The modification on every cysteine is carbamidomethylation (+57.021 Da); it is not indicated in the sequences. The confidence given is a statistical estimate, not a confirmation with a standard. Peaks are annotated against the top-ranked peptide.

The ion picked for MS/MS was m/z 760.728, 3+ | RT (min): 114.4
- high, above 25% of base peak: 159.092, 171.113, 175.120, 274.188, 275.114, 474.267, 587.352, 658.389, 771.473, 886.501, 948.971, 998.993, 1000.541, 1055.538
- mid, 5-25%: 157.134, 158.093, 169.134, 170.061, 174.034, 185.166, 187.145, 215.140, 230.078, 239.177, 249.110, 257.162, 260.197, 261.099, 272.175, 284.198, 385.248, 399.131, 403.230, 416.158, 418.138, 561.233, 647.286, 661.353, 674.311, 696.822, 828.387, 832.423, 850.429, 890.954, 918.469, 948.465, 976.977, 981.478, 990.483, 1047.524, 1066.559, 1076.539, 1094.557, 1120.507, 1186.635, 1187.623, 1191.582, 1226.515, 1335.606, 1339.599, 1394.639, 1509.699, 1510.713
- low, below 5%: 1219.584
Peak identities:
175.120 y1
274.188 y2
403.230 y3
474.267 y4
587.352 y5
658.389 y6
771.473 y7
886.501 y8
1000.541 y9
1186.635 y10
948.465 y16^2+
998.993 y17^2+
1055.538 y18^2+
171.113 b2
284.198 b3
385.248 b4
850.429 b8
981.478 b9
1094.557 b10
1509.699 b13
158.093 y1-NH3
257.162 y2-NH3
990.483 y17-NH3^2+
832.423 b8-H2O
1076.539 b10-H2O
1066.559 a10
187.145 LT-CO internal
215.140 LT internal
230.078 ND internal
416.158 WND internal
159.092 W immonium
948.971 y16^2+ iso1
1510.713 b13 iso1
Suggested sequence: GLLTDNTIMLWNDIALAEVR and a sodium ion in place of a proton (+21.982 Da), position not fixed by the fragments
Conf.: 0.90
Other candidates: none
Protein match: Uncharacterized protein (CHLRE_03g183100v5, A8JH77)
Position in protein: 197-216
Measured neutral mass: 2279.162 Da

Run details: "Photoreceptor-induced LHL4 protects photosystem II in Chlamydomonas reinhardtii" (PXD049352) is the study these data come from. Sample species: Chlamydomonas reinhardtii. Enzyme used for proteolysis: trypsin. MS used: Orbitrap Exploris 480.